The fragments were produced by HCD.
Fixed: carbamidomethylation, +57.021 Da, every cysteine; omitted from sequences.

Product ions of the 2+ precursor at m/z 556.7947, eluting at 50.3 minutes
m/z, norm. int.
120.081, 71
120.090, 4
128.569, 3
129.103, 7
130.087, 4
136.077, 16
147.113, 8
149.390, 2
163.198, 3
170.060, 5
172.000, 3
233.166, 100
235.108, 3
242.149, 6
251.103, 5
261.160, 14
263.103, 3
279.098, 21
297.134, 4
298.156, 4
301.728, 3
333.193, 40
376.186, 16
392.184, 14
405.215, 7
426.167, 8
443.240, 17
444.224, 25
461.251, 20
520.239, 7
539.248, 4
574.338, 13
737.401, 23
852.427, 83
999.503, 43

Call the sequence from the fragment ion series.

Charge 2+ and m/z 556.7947 put the neutral mass of the precursor at 1111.575 Da.

Series: y; read from: C-terminus; start: water plus a proton (19.018):
y1 147.113: +128.095 = K
y2 333.193: +186.080 = W
y3 461.251: +128.058 = Q
y4 574.338: +113.087 = L/I
y5 737.401: +163.063 = Y
y6 852.427: +115.026 = D
y7 999.503: +147.076 = F
How far from the last y ion to MH+? 113.08 = L/I

Series: b; read from: N-terminus; start: a proton (1.007):
b2 261.160: +260.153 = tentatively F + L/I, order unknown
b3 376.186: +115.026 = D
b4 539.248: +163.062 = Y

The peptide IFDYIQWK is the match, with a theoretical mass of 1111.570 Da. The mass differences alone cannot distinguish L from I.

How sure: near certain
Interpreted peaks:
120.081  F immonium
129.103  y1-H2O
130.087  y1-NH3
136.077  Y immonium
147.113  y1
233.166  a2
235.108  FD-CO internal
242.149  IQ internal
251.103  DY-CO internal
261.160  b2
263.103  FD internal
279.098  DY internal
333.193  y2
376.186  b3
392.184  DYI internal
405.215  YIQ internal
426.167  FDY internal
443.240  y3-H2O
444.224  y3-NH3
461.251  y3
520.239  DYIQ internal
539.248  b4
574.338  y4
737.401  y5
852.427  y6
999.503  y7